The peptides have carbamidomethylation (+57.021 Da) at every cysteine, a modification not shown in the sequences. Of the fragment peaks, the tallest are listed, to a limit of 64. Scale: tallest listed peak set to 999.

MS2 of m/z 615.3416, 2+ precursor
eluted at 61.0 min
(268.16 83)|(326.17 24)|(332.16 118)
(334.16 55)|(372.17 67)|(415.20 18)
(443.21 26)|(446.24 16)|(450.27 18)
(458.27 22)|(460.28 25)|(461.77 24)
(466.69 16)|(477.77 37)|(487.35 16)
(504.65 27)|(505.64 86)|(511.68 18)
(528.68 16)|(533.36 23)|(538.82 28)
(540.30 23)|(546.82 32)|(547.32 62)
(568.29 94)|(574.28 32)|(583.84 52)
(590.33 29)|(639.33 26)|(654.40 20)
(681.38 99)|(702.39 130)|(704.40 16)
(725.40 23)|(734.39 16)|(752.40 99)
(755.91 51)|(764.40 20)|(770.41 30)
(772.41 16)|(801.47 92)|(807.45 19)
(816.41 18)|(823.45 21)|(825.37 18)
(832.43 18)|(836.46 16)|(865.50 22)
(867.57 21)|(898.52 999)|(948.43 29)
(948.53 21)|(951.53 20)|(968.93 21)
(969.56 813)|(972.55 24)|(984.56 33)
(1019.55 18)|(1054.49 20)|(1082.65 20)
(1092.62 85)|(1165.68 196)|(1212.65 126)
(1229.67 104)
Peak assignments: [(460.28, "y4"), (702.39, "y6"), (801.47, "y7"), (898.52, "y8"), (969.56, "y9"), (1082.65, "y10"), (332.16, "b3"), (770.41, "b7"), (268.16, "b3-64"), (752.40, "b7-18"), (948.53, "b9-64"), (1229.67, "parent"), (443.21, "int EEIA"), (681.38, "int PVLEEI")]
Interpretation: M[Oxidation]IAPVLEEIAK
Match probability: 99%
Competing matches: none in contention
Explained intensity: 60%
Backbone bonds with an ion: 6 of 10
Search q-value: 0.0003
Residues the ladder does not order: L6-E7, E8-K11

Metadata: The proteins underwent trypsin digestion. The peptides were measured on timsTOF Pro.